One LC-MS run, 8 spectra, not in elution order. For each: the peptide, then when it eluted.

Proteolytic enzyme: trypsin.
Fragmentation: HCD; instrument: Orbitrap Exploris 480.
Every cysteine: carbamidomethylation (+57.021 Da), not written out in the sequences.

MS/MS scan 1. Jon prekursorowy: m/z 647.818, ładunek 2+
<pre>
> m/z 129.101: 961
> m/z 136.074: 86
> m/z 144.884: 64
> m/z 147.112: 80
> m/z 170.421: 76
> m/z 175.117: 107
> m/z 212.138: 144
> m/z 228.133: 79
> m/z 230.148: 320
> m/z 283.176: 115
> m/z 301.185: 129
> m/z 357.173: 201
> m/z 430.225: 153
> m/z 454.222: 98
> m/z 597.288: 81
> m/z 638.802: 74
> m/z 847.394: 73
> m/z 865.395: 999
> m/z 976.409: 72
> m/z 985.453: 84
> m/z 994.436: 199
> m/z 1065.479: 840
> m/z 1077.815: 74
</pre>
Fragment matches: 147.112 y1; 454.222 y4; 865.395 y8; 994.436 y9; 1065.479 y10; 597.288 y11²⁺; 230.148 b2; 301.185 b3; 430.225 b4; 985.453 b10; 129.101 y1-H2O; 847.394 y8-H2O; 212.138 b2-H2O; 283.176 b3-H2O; 638.802 prec-H2O²⁺; 136.074 imm Y
Call: TKAEPQADGSYK (prob. 0.99)
Retention time: 11.4 min

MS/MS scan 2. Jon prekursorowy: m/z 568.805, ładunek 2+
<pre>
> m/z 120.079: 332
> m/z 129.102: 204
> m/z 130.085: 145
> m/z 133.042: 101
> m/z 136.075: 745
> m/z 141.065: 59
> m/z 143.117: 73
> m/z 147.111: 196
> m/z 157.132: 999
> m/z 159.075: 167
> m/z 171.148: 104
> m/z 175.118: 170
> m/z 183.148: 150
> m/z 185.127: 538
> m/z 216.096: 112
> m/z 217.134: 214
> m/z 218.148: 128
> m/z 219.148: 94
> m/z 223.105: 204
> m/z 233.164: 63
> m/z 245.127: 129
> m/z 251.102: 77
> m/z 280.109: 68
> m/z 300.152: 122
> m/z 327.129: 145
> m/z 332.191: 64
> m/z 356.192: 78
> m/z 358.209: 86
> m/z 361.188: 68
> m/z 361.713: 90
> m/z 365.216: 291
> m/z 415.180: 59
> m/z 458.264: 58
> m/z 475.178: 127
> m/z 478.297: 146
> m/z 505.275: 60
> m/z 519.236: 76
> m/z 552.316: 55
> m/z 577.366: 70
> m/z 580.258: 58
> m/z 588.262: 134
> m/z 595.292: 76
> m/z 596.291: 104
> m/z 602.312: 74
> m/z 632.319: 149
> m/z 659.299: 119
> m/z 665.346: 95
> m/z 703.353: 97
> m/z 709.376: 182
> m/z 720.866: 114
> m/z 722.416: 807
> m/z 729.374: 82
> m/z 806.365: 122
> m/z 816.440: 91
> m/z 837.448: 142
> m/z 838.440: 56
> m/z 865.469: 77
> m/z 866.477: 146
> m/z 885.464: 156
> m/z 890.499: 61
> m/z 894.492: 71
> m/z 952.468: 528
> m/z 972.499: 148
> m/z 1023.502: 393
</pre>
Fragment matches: 147.111 y1; 218.148 y2; 365.216 y3; 478.297 y4; 722.416 y6; 361.713 y6²⁺; 837.448 y7; 952.468 y8; 1023.502 y9; 185.127 b2; 300.152 b3; 415.180 b4; 659.299 b6; 129.102 y1-H2O; 130.085 y1-NH3; 157.132 a2; 245.127 internal PF; 332.191 internal LFA; 358.209 internal PFL; 475.178 internal DDPF; 505.275 internal PFLF; 120.079 imm F
Call: LADDPFLFAK (prob. 0.99)
Retention time: 44.3 min

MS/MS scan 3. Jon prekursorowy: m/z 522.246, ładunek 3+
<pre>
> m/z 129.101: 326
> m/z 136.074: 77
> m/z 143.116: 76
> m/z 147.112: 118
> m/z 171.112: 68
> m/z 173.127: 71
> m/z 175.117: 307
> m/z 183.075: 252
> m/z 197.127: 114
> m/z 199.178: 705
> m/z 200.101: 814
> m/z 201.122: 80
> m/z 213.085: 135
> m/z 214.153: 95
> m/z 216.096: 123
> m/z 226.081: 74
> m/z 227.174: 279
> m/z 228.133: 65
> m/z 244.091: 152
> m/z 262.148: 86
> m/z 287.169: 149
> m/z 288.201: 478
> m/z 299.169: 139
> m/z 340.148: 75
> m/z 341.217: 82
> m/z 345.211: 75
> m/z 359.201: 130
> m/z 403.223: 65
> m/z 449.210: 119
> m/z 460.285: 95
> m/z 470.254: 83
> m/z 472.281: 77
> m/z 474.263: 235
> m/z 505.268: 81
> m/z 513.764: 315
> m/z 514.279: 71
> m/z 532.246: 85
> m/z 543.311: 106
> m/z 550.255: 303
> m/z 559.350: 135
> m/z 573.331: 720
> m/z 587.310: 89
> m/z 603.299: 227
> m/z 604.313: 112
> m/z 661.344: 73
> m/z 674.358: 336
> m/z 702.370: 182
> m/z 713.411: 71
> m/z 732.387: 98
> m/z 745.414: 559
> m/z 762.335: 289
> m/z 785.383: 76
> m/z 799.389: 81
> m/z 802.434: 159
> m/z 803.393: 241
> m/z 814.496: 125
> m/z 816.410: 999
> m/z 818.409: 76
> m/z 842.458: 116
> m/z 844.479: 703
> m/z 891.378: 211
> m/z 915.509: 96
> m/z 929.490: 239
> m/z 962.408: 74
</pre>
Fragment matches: 175.117 y1; 288.201 y2; 403.223 y3; 474.263 y4; 603.299 y5; 803.393 y7; 449.210 b3; 550.255 b4; 762.335 b6; 891.378 b7; 962.408 b8; 785.383 y7-H2O; 532.246 b4-H2O; 136.074 imm Y
Call: RYETPDEAEADIR (prob. 0.99)
Probable second peptide in the scan: AQVADVVVSR [z=2] - 200.101 b2; 262.148 y2; 299.169 b3; 460.285 y4; 559.350 y5; 745.414 y7; 844.479 y8
Retention time: 22.8 min

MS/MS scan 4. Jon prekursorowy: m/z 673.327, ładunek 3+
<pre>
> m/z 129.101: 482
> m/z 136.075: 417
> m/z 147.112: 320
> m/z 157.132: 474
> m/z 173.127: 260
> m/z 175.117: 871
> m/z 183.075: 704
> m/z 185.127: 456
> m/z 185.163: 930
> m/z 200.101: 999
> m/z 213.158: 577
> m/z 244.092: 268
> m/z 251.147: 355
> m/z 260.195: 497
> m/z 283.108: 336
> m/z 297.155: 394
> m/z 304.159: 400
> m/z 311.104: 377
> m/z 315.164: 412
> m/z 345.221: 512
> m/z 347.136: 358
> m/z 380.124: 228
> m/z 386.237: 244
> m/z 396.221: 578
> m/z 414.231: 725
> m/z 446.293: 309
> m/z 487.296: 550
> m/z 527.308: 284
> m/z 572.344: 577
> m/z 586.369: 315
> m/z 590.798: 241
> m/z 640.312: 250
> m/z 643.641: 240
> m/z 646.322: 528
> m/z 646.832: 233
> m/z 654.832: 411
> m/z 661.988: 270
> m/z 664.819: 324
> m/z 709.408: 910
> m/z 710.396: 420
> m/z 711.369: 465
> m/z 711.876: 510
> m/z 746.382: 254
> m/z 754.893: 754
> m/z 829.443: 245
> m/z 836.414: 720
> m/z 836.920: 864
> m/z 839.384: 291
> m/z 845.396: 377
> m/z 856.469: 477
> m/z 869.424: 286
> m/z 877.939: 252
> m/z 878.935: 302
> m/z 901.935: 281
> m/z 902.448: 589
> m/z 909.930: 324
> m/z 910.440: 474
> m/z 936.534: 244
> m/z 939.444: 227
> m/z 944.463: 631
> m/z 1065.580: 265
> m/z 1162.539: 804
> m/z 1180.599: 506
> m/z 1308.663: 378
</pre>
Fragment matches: 175.117 y1; 345.221 y3; 572.344 y5; 709.408 y6; 936.534 y8; 1065.580 y9; 1180.599 y10; 590.798 y10²⁺; 1308.663 y11; 654.832 y11²⁺; 711.369 y12²⁺; 754.893 y13²⁺; 836.414 y14²⁺; 909.930 y15²⁺; 200.101 b2; 347.136 b3; 646.322 y11-NH3²⁺; 746.382 y13-NH3²⁺; 877.939 y15-CH4SO²⁺; 183.075 b2-NH3; 136.075 imm Y; 711.876 y12²⁺ iso1; 836.920 y14²⁺ iso1
Call: AQM[+15.9949]YSLQDENIHNIAVR (prob. 0.90)
Retention time: 31.8 min

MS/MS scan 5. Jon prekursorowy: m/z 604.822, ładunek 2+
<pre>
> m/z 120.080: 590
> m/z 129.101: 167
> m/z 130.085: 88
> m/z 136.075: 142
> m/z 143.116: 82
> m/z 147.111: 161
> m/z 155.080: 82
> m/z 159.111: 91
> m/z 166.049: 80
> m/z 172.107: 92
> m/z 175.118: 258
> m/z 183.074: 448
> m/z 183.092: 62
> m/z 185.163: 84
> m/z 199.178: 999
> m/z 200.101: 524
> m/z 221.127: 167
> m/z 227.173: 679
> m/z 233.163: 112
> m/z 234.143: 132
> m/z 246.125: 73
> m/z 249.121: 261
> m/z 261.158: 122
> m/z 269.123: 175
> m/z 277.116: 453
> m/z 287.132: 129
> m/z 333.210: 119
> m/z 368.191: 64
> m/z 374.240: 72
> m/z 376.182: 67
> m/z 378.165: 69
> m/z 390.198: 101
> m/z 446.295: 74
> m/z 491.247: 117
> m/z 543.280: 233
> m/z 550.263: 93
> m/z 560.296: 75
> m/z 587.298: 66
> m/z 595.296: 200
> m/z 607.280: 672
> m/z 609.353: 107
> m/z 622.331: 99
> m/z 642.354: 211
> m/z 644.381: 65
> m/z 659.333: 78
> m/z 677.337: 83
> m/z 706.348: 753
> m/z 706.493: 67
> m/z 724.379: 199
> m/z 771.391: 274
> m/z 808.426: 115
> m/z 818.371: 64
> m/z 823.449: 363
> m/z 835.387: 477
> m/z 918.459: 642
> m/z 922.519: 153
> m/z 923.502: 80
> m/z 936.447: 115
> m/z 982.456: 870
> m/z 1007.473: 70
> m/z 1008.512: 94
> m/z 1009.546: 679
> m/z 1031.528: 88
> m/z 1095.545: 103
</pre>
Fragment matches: 175.118 y1; 550.263 y4; 607.280 y5; 706.348 y6; 835.387 y7; 982.456 y8; 1095.545 y9; 227.173 b2; 374.240 b3; 543.280 y5-CH4SO; 642.354 y6-CH4SO; 771.391 y7-CH4SO; 818.371 y7-NH3; 918.459 y8-CH4SO; 199.178 a2; 376.182 internal FEV; 390.198 internal LFE; 120.080 imm F
Call: ILFEVGEM[+15.9949]VR (prob. 0.99)
Probable second peptide in the scan: AQSVVDYLVSK [z=2] - 147.111 y1; 200.101 b2; 234.143 y2; 287.132 b3; 333.210 y3; 446.295 y4; 609.353 y5; 724.379 y6; 823.449 y7; 922.519 y8; 1009.546 y9
Retention time: 38.6 min

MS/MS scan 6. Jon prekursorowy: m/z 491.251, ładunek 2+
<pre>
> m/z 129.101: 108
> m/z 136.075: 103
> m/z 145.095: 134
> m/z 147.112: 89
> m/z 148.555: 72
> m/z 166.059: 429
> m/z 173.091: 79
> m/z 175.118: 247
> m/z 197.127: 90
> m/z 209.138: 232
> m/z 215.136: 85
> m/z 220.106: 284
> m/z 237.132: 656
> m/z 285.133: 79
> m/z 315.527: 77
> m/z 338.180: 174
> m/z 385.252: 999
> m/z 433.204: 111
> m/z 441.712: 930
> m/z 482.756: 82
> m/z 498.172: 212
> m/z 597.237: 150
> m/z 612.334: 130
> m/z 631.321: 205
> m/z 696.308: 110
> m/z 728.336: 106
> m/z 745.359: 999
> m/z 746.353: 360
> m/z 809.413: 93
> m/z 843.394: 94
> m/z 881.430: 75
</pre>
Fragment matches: 175.118 y1; 385.252 y3; 631.321 y5; 745.359 y6; 441.712 y7²⁺; 237.132 b2; 597.237 b5; 728.336 y6-NH3; 433.204 y7-NH3²⁺; 209.138 a2; 498.172 internal HNMD
Call: VHNMDPLR (prob. 0.99)
Retention time: 18.0 min

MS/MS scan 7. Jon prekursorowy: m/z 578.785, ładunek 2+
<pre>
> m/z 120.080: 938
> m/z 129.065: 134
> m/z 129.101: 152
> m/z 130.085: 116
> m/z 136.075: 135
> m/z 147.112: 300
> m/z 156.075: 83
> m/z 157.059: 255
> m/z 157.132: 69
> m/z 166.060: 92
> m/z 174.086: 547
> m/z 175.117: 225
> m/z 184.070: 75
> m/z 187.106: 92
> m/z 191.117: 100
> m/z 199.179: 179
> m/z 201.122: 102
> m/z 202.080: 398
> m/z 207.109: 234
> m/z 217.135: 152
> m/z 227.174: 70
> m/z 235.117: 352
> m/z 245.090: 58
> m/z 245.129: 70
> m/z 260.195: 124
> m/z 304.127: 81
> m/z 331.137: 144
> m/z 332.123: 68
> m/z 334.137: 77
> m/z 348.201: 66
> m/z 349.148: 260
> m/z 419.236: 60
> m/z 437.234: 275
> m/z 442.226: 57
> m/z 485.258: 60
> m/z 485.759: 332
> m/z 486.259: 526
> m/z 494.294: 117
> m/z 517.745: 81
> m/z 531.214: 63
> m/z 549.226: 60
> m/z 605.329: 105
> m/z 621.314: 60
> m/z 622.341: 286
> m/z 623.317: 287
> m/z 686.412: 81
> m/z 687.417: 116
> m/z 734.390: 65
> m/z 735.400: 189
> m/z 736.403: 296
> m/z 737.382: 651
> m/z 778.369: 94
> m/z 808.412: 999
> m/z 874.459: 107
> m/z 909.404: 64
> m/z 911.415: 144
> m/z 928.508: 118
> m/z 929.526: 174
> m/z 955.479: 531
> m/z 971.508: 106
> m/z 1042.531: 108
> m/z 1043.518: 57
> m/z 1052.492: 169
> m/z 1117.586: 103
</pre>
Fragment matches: 147.112 y1; 260.195 y2; 494.294 y4; 737.382 y6; 808.412 y7; 955.479 y8; 202.080 b2; 349.148 b3; 129.101 y1-H2O; 130.085 y1-NH3; 605.329 y5-NH3; 184.070 b2-H2O; 331.137 b3-H2O; 332.123 b3-NH3; 174.086 a2; 334.137 internal FAD; 120.080 imm F
Call: NSFADQSFLK (prob. 0.99)
Retention time: 34.6 min

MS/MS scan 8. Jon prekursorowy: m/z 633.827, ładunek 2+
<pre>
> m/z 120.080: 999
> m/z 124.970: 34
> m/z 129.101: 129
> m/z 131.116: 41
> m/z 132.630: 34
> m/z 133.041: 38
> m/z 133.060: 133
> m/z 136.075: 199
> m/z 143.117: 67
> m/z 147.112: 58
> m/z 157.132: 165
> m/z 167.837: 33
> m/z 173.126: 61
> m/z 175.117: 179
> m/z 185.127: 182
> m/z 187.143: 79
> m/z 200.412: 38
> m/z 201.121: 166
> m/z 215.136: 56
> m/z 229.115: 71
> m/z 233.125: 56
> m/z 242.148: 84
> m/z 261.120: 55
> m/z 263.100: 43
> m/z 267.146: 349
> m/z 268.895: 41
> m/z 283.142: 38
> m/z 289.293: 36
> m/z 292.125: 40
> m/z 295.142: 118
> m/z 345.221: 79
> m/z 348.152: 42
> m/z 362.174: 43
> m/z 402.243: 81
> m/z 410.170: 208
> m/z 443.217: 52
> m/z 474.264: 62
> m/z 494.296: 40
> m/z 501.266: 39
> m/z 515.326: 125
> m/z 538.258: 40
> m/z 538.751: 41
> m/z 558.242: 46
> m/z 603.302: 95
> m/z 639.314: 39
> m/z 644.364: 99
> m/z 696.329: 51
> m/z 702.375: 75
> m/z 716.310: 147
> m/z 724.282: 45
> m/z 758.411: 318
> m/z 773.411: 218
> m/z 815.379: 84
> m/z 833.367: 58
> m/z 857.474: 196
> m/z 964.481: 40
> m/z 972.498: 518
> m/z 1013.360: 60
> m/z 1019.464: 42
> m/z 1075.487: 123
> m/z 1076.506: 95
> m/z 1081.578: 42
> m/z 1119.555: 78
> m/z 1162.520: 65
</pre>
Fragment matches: 175.117 y1; 345.221 y3; 402.243 y4; 515.326 y5; 644.364 y6; 758.411 y7; 857.474 y8; 972.498 y9; 1119.555 y10; 295.142 b2; 410.170 b3; 1075.487 b10-NH3; 267.146 a2; 263.100 internal FD; 120.080 imm F
Call: FFDVNELGGLR (prob. 0.99)
Probable second peptide in the scan: ALIQYFSPYVSADMHR [z=3] - 185.127 b2; 443.217 y3; 558.242 y4; 716.310 y6; 815.379 y7; 1162.520 y10
Retention time: 45.9 min